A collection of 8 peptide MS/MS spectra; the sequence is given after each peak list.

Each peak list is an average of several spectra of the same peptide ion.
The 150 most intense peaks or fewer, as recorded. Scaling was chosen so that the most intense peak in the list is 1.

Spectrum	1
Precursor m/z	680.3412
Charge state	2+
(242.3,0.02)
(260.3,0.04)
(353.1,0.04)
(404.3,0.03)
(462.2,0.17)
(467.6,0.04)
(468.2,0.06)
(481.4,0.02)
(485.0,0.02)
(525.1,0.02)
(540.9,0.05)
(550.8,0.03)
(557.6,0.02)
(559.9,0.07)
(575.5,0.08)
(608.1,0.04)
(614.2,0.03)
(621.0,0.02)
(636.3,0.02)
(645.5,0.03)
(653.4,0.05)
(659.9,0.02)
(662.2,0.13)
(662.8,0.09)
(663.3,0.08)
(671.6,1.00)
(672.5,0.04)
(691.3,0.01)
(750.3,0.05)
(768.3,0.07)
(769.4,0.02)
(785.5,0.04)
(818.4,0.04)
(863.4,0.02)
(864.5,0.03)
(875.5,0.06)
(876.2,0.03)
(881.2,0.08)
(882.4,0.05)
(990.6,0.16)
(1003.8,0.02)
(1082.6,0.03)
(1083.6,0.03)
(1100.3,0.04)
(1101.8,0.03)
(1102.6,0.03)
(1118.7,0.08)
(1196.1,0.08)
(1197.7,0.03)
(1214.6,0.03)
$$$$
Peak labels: 260.3 y2, 462.2 y4, 575.5 y5, 818.4 y7, 875.5 y8, 990.6 y9, 1118.7 y10, 559.9 y10++, 785.5 b7, 1214.6 y11-NH3, 468.2 b4-NH3, 653.4 b6-NH3, 768.3 b7-NH3, 1082.6 b10-H2O, 1083.6 b10-NH3, 671.6 parent-H2O++, 769.4 b7-NH3 isotope
Interpretation: QLQDGQDISDIK
Certainty: 0.99
Calculated mass: 1358.6678 Da

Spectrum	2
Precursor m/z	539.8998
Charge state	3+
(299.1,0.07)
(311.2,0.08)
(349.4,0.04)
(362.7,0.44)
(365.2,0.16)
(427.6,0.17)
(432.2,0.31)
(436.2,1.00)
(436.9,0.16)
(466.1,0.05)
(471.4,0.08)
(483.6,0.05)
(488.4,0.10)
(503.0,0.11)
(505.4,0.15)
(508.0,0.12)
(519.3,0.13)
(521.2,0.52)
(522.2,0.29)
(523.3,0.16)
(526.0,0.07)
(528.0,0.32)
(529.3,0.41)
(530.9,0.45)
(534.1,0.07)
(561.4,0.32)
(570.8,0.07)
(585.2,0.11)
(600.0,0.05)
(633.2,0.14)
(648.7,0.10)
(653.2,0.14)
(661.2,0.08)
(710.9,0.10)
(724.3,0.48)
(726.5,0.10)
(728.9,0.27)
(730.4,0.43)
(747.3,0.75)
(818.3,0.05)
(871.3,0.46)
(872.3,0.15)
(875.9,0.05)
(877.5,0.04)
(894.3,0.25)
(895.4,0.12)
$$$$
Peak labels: 432.2 y3, 561.4 y4, 724.3 y5, 362.7 y5++, 871.3 y6, 436.2 y6++, 730.4 y12++, 747.3 b8, 894.3 b9, 529.3 b10++, 570.8 y9-H2O++, 365.2 b8-H2O++, 534.1 parent-H2O+++, 872.3 y6 isotope, 895.4 b9 isotope
Interpretation: SADEGSTVFYEC[+57.0215]PR
Certainty: 0.90
Calculated mass: 1616.6777 Da

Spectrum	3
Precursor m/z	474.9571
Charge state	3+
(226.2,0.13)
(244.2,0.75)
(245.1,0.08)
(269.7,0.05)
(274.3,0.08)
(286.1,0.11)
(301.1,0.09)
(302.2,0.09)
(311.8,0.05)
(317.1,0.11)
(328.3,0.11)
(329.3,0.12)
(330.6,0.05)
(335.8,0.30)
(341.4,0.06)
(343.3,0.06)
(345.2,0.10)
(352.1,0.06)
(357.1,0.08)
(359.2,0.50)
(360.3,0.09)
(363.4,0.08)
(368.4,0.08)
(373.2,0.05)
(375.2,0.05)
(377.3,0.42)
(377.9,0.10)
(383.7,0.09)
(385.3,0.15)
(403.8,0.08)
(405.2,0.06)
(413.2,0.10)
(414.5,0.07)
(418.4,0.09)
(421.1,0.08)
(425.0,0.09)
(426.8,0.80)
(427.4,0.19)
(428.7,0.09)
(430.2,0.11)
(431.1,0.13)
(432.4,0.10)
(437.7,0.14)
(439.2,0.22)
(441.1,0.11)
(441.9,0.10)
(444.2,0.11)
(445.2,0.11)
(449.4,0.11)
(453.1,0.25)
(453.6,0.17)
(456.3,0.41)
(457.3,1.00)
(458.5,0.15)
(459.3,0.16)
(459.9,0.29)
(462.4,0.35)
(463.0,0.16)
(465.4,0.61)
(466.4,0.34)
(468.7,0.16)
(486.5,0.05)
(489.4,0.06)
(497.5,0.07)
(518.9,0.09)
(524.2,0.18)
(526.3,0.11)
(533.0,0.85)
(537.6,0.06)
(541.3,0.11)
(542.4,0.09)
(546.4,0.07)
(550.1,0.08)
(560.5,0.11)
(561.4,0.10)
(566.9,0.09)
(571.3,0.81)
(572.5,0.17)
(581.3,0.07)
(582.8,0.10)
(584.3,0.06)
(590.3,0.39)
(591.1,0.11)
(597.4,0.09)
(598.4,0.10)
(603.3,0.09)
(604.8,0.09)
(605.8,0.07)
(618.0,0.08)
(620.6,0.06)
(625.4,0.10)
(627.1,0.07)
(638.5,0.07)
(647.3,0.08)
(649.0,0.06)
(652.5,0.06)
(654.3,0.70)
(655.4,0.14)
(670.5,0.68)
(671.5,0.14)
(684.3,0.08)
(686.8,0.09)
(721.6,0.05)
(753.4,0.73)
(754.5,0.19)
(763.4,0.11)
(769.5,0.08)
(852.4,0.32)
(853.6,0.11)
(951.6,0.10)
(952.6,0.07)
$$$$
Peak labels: 244.2 y2, 359.2 y3, 571.3 y5, 670.5 y6, 335.8 y6++, 769.5 y7, 385.3 y7++, 604.8 y11++, 541.3 b5, 654.3 b6, 753.4 b7, 377.3 b7++, 852.4 b8, 426.8 b8++, 951.6 b9, 533.0 b10++, 590.3 b11++, 360.3 y3 isotope, 655.4 b6 isotope, 671.5 y6 isotope, 754.5 b7 isotope, 853.6 b8 isotope, 952.6 b9 isotope
Interpretation: KSLPDIVVVLDPK
Certainty: 0.99
Calculated mass: 1421.8494 Da

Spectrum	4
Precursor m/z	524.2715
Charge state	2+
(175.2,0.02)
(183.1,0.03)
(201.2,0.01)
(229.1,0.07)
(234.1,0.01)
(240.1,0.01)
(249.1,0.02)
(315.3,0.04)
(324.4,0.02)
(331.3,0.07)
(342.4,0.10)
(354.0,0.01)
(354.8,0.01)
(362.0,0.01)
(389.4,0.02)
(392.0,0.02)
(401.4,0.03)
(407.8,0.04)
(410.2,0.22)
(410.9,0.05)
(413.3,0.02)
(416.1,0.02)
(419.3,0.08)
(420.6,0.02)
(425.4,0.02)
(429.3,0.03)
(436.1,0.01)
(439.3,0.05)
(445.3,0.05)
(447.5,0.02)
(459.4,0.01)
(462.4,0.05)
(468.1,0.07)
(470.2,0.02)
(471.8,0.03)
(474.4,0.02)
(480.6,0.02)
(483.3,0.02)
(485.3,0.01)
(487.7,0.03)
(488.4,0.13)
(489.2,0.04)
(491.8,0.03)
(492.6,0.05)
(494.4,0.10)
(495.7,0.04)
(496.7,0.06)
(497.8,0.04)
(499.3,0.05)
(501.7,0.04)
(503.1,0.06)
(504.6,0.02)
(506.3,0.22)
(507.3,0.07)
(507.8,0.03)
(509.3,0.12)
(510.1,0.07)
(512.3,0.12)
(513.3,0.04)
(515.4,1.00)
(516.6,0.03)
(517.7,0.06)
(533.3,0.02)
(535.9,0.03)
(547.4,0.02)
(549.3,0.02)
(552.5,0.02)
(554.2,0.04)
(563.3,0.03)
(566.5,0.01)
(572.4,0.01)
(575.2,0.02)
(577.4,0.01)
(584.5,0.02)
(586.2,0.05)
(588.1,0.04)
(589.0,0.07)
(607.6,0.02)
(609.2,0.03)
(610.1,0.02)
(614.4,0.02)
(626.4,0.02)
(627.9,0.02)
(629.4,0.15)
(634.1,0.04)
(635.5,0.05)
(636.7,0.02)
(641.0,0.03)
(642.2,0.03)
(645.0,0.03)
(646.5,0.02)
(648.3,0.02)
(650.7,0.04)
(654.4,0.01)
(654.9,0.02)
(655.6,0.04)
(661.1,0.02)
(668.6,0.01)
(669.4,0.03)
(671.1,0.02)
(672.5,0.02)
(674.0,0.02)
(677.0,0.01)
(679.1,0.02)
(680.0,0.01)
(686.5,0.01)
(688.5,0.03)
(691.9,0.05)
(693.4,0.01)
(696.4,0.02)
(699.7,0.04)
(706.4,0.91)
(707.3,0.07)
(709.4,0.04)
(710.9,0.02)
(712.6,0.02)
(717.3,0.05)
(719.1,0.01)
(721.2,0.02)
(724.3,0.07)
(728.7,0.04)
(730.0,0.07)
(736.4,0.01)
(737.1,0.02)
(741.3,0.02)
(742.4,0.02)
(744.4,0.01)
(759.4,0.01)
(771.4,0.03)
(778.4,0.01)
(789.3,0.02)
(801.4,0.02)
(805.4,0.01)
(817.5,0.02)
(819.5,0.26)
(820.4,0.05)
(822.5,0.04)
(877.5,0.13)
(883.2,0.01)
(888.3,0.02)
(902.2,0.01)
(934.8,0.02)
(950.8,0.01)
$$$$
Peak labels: 331.3 y3, 494.4 y4, 706.4 y6, 819.5 y7, 410.2 y7++, 229.1 b2, 342.4 b3, 439.3 b4, 515.4 parent-H2O++, 707.3 y6 isotope, 820.4 y7 isotope
Interpretation: LDLPDYPSK
Certainty: 0.99
Calculated mass: 1046.5284 Da

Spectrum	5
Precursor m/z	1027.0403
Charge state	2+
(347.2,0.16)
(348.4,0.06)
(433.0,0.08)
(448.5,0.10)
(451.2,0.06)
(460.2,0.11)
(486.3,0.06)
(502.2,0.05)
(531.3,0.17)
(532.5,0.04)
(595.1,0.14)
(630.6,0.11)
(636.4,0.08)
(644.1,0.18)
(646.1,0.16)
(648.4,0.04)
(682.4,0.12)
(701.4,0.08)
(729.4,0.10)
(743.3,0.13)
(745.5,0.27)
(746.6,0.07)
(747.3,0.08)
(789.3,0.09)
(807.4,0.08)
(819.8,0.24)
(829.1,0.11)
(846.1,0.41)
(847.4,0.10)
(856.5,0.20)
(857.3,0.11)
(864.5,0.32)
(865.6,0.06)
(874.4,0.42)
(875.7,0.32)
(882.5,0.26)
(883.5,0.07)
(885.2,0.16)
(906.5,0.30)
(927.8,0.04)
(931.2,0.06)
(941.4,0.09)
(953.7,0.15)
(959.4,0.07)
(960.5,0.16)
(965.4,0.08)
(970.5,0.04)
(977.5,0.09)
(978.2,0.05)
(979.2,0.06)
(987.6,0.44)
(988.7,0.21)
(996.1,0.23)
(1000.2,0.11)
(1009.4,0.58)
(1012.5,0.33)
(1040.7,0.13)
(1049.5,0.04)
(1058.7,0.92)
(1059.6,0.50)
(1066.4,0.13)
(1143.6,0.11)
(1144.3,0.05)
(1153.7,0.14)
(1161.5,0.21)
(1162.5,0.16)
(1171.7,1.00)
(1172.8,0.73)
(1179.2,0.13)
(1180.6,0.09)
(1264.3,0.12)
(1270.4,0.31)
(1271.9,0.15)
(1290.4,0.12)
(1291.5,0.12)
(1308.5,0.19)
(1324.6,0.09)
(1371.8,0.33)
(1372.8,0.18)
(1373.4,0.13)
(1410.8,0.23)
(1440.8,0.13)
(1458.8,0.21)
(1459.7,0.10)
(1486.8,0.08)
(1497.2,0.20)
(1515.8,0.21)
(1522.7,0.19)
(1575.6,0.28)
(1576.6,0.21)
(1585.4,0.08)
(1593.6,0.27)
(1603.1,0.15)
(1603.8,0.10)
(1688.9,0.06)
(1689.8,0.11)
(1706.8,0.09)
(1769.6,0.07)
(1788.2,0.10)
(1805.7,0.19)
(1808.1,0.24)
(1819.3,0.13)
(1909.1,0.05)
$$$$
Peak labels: 347.2 y3, 460.2 y4, 531.3 y5, 745.5 y7, 874.4 y8, 987.6 y9, 1058.7 y10, 1171.7 y11, 1270.4 y12, 1371.8 y13, 1458.8 y14, 1515.8 y15, 1603.1 y16, 451.2 b4, 595.1 b6, 682.4 b7, 882.5 b9, 1066.4 b11, 1308.5 b13, 1522.7 b15, 1593.6 b16, 1706.8 b17, 1805.7 b18, 856.5 y8-H2O, 970.5 y9-NH3, 1040.7 y10-H2O, 1153.7 y11-H2O, 1440.8 y14-H2O, 433.0 b4-H2O, 864.5 b9-H2O, 977.5 b10-H2O, 1049.5 b11-NH3, 1161.5 b12-H2O, 1575.6 b16-H2O, 1688.9 b17-H2O, 746.6 y7 isotope, 865.6 b9-H2O isotope, 883.5 b9 isotope, 988.7 y9 isotope, 1059.6 y10 isotope, 1162.5 b12-H2O isotope, 1172.8 y11 isotope, 1372.8 y13 isotope, 1459.7 y14 isotope, 1576.6 b16-H2O isotope
Interpretation: SM[+15.9949]SESGSTVLALETLALVTK
Certainty: 0.99
Calculated mass: 2052.0660 Da

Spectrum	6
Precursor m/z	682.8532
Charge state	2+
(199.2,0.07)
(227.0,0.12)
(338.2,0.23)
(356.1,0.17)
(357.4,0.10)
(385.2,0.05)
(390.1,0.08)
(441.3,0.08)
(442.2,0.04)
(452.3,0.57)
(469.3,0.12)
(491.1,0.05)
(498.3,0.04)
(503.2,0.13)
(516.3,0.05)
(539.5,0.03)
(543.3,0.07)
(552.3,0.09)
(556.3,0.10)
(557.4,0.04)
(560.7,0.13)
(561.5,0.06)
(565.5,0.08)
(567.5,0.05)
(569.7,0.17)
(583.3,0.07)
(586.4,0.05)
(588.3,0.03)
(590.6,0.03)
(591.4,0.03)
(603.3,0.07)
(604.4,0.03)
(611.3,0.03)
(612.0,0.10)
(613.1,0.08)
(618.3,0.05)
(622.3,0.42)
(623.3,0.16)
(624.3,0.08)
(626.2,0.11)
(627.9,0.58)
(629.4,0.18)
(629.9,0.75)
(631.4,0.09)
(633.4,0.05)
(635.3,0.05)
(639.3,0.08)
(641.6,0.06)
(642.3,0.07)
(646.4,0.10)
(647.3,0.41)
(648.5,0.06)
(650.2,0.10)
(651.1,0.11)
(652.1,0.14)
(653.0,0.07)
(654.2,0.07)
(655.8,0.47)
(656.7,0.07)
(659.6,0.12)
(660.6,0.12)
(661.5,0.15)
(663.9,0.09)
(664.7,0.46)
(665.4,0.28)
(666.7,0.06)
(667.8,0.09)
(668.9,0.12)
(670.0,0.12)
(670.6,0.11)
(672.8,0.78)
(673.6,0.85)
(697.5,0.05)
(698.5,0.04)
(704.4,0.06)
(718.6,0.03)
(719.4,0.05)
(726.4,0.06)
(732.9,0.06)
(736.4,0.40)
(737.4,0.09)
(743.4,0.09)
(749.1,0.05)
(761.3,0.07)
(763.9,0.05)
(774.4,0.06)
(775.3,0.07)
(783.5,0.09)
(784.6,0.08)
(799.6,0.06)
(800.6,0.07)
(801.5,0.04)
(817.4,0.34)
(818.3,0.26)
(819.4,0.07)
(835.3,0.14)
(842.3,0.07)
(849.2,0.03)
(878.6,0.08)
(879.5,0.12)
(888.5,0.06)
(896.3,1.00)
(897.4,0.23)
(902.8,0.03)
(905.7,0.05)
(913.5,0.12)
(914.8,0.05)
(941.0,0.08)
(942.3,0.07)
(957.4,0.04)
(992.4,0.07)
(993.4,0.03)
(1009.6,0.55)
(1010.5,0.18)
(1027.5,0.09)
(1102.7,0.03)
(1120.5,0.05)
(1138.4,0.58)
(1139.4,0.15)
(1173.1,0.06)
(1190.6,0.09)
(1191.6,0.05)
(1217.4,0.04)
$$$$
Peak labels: 452.3 y3, 565.5 y4, 622.3 y5, 736.4 y6, 896.3 y7, 1009.6 y8, 1138.4 y9, 569.7 y9++, 227.0 b2, 356.1 b3, 469.3 b4, 629.4 b5, 743.4 b6, 800.6 b7, 913.5 b8, 1027.5 b9, 1190.6 b10, 719.4 y6-NH3, 1120.5 y9-H2O, 611.3 b5-H2O, 726.4 b6-NH3, 783.5 b7-NH3, 199.2 a2, 441.3 a4, 338.2 y2 or b3-H2O, 673.6 parent-H2O++, 623.3 y5 isotope, 737.4 y6 isotope, 801.5 b7 isotope, 897.4 y7 isotope, 1139.4 y9 isotope, 1191.6 b10 isotope
Interpretation: LIEIC[+57.0215]NGINYR
Certainty: 0.99
Calculated mass: 1363.6918 Da

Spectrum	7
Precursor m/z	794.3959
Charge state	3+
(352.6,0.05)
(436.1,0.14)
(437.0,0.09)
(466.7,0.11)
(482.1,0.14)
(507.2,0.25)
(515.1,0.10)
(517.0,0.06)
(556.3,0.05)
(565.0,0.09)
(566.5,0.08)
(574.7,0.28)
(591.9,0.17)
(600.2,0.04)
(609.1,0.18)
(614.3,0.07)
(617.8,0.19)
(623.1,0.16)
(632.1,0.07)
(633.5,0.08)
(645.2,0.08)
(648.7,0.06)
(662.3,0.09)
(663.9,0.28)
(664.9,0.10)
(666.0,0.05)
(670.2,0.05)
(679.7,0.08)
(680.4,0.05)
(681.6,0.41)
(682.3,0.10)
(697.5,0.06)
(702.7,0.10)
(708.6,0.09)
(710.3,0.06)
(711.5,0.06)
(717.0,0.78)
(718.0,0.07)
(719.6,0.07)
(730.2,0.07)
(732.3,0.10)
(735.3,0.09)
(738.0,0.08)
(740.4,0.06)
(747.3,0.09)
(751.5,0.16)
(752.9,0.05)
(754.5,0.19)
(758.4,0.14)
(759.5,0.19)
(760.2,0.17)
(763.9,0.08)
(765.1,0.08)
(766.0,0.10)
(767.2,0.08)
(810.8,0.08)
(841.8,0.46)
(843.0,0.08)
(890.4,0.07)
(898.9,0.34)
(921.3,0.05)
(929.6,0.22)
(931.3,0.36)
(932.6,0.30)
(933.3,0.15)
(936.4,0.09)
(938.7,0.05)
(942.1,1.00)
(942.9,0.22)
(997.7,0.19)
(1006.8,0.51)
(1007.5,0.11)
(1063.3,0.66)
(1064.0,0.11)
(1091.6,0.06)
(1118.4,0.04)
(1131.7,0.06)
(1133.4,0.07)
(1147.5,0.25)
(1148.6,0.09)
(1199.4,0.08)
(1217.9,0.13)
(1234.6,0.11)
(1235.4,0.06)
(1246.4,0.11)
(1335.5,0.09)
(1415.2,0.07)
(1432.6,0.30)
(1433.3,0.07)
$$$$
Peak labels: 436.1 y4, 507.2 y5, 936.4 y8, 1335.5 y12, 1432.6 y13, 717.0 y13++, 841.8 y15++, 898.9 y16++, 942.1 y17++, 1006.8 y18++, 1063.3 y19++, 732.3 y7-H2O, 482.1 b4-NH3, 682.3 b6-NH3, 931.3 b8-H2O, 574.7 y10++ or b10++, 617.8 y11++ or b11++, 1147.5 y10 or b10, 1234.6 b11 or y11
Interpretation: QQLESLIHPTSPNWQDASTTK
Certainty: 0.99
Calculated mass: 2380.1659 Da

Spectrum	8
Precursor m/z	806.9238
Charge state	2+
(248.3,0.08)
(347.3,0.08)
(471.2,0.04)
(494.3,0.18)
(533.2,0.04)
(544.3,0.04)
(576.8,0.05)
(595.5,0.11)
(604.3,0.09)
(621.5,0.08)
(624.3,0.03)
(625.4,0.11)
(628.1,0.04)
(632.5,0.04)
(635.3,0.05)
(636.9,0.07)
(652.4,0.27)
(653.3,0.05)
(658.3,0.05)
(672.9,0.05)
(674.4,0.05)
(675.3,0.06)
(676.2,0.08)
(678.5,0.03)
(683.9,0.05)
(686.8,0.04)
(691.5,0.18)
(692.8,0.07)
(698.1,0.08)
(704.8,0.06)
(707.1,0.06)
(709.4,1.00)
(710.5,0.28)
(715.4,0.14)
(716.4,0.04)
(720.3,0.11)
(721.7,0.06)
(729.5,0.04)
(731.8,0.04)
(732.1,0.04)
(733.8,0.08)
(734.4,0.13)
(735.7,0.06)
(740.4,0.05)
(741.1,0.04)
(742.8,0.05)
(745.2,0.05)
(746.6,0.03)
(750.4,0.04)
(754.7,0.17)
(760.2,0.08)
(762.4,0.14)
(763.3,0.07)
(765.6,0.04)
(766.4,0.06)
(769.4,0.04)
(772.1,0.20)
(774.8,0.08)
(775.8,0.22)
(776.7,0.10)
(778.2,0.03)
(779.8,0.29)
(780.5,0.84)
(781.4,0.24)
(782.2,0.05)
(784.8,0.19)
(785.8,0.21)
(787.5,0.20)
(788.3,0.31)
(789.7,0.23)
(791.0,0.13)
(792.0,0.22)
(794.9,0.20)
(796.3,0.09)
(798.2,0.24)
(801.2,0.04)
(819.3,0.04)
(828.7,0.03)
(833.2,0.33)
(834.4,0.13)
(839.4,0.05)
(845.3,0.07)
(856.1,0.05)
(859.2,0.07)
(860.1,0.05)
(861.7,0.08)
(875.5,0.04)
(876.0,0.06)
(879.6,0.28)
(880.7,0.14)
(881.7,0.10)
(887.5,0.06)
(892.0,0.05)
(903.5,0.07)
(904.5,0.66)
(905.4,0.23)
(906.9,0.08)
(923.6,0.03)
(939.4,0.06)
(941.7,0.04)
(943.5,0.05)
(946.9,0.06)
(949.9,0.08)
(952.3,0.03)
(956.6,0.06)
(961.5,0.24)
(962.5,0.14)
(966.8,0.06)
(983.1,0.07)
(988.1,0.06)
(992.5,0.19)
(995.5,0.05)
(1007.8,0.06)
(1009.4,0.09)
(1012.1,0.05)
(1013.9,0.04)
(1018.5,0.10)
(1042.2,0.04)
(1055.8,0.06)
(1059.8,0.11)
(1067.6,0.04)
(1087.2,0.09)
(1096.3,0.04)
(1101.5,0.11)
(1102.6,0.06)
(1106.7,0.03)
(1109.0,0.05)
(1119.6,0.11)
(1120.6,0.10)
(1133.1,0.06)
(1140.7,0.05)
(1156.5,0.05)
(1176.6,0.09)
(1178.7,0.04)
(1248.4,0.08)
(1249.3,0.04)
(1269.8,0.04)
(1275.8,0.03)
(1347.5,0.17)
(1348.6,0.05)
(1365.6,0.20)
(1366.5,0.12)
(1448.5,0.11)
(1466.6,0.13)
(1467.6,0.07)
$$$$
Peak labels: 248.3 y2, 347.3 y3, 494.3 y4, 595.5 y5, 652.4 y6, 709.4 y7, 780.5 y8, 879.6 y9, 992.5 y10, 734.4 b6, 904.5 b8, 961.5 b9, 1018.5 b10, 1119.6 b11, 1365.6 b13, 1466.6 b14, 762.4 y8-H2O, 943.5 b9-H2O, 1101.5 b11-H2O, 798.2 parent-H2O++, 653.3 y6 isotope, 710.5 y7 isotope, 763.3 y8-H2O isotope, 781.4 y8 isotope, 880.7 y9 isotope, 905.4 b8 isotope, 962.5 b9 isotope, 1102.6 b11-H2O isotope, 1120.6 b11 isotope, 1366.5 b13 isotope, 1467.6 b14 isotope
Interpretation: LAC[+57.0215]EFLVAGGTFVTK
Certainty: 0.99
Calculated mass: 1611.8331 Da

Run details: Source species: Schizosaccharomyces pombe. Dissociation method: CID. Fragment masses are of low resolution, good to about 0.5 m/z.